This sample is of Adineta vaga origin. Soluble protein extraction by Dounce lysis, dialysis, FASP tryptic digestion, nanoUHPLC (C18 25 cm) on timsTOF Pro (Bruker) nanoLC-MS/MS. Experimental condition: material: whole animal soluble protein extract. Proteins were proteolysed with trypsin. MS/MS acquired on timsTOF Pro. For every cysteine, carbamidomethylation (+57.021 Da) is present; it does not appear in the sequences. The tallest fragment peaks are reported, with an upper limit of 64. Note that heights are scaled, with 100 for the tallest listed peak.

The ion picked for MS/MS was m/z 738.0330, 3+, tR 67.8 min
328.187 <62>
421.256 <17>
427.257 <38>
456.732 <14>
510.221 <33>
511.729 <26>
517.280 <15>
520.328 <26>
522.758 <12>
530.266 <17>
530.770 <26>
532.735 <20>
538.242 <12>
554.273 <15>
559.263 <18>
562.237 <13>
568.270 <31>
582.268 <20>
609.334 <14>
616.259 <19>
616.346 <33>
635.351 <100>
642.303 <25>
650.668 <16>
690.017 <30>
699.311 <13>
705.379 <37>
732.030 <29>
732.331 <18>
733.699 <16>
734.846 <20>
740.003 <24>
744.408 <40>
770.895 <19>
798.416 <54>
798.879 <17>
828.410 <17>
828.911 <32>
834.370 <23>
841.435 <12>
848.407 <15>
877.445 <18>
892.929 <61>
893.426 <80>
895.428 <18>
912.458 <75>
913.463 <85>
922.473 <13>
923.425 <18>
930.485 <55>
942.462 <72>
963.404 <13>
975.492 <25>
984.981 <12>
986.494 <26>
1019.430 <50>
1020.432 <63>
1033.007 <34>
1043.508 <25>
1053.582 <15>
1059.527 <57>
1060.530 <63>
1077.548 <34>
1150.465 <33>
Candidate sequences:
#1 FN[Deamidated]GGGHLNHSIFWQVLCPK [98%]
Mods: deamidation on N2 | Theoretical neutral mass: 2211.0684 Da | Intensity explained: 30% | Backbone bonds with an ion: 9 of 18 | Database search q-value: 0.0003 | Precursor neutral mass: 2211.077 Da
Peak assignments:
* 913.463 = y7-NH3
* 1060.530 = y8-NH3
* 930.485 = y7
* 744.408 = y6
* 1077.548 = y8
* 1033.007 = y18(2+)
* 616.346 = y5
* 568.270 = b11(2+)
* 732.030 = p-H2O(3+)
* 530.770 = y8-NH3(2+)
* 511.729 = b10(2+)
* 975.492 = y17(2+)
* 734.846 = b13(2+)
* 559.263 = b11-H2O(2+)
* 798.879 = b14(2+)
* 650.668 = y17(3+)
* 848.407 = b15(2+)
* 517.280 = y4
* 984.981 = b17(2+)